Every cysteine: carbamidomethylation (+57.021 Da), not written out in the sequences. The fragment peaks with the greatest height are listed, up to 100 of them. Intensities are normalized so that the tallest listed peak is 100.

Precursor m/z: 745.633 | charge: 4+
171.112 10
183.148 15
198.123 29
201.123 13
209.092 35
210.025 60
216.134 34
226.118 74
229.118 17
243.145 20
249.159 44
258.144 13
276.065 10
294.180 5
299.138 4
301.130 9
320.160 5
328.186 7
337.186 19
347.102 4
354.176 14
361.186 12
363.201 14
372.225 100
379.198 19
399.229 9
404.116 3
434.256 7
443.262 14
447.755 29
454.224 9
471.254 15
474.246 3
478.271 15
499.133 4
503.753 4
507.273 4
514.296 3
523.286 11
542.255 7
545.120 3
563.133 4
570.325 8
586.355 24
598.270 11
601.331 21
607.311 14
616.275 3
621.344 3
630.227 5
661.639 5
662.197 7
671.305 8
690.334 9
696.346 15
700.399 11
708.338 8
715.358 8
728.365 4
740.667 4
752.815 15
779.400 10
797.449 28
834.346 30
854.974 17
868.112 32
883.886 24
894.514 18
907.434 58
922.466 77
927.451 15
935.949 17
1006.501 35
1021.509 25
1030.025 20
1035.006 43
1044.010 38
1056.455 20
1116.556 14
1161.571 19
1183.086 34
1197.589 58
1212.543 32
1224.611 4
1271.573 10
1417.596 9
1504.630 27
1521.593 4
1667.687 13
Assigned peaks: 372.225 (y3 +PQK), 443.262 (y4 +A), 514.296 (y5 +A), 601.331 (y6 +S), 700.399 (y7 +V), 797.449 (y8 +P), 399.229 (y8^2+), 894.514 (y9 +P), 447.755 (y9^2+), 854.974 (y16^2+), 570.325 (y16^3+), 216.134 (b2 +SK), 379.198 (b3 +Y), 542.255 (b4 +Y), 1271.573 (b10), 728.365 (b18^3+), 258.144 (y2-NH3), 198.123 (b2-H2O), 361.186 (b3-H2O), 1035.006 (b17-NH3^2+), 1224.611 (b21-H2O^2+), 294.180 (internal PPV), 523.286 (internal PPVSAA)
Likeliest peptide: SKYYNVNMRDERPFIATPPVSAAPQK [90%]
Molecular formula: C133H207N37O39S | Calculated mass: 2978.5073 Da | Protein: Proteoglycan 4 isoform X1 (LOC106584136, A0A1S3PA95) | Organism: Salmo salar | Observed mass: 2978.503 Da

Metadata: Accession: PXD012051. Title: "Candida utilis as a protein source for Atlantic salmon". Organism of origin: Salmo salar. Atlantic salmon were fed a fishmeal control diet or diets with soybean meal and/or Candida utilis yeast to study distal intestine responses and plasma proteome changes. Plasma from four fish per diet (fishmeal, soybean meal, soybean meal plus 200 g/kg C. utilis, fishmeal plus 200 g/kg C. utilis) was sampled after 30 days of feeding and analysed by label-free proteomics. Conditions of this sample: material: blood plasma. Digested with trypsin. Tandem mass spectra were obtained on Q Exactive.